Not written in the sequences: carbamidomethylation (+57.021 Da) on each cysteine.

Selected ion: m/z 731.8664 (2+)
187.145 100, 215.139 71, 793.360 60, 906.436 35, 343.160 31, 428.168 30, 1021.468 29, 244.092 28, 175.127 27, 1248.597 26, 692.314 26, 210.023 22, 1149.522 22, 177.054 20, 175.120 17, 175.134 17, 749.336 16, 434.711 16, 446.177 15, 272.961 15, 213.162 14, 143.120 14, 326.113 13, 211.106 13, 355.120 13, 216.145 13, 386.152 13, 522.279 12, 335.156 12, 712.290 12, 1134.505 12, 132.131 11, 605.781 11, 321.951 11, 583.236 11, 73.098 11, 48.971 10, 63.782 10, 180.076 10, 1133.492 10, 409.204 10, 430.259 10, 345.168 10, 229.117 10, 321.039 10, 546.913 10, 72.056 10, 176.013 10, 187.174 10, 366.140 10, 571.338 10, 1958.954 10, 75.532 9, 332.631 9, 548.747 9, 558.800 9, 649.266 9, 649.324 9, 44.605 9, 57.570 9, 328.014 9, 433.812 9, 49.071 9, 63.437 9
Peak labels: 175.120 = y1, 187.145 = a2, 215.139 = b2, 343.160 = VQD internal, 446.177 = y3-17, 692.314 = y5, 793.360 = y6, 906.436 = y7, 1021.468 = y8, 1149.522 = y9, 1248.597 = y10
What it could be:
1. TLVQDITTQQCR 0.99
Modified residues: only the fixed ones | Formula: C59H103N19O22S | Calculated monoisotopic mass: 1461.7246 Da | Precursor mass error: -4.3 ppm | Bonds covered: 7 of 11 | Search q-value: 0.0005

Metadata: Derived from Chlamydomonas reinhardtii. The study examines how the green alga Chlamydomonas reinhardtii adapts to moderate salt stress, which raises neutral lipid content without slowing growth. Exponential-phase cultures were given 0.1 M NaCl or plain TAP medium for 24 hours, and the nuclear proteome was compared in three biological replicates per condition. Recorded for this sample: strain: CC-503 cw92 mt+; material: cells; extract: nuclear proteins; medium: TAP medium; time: 24 h. Proteins were digested with trypsin. Instrument | maXis.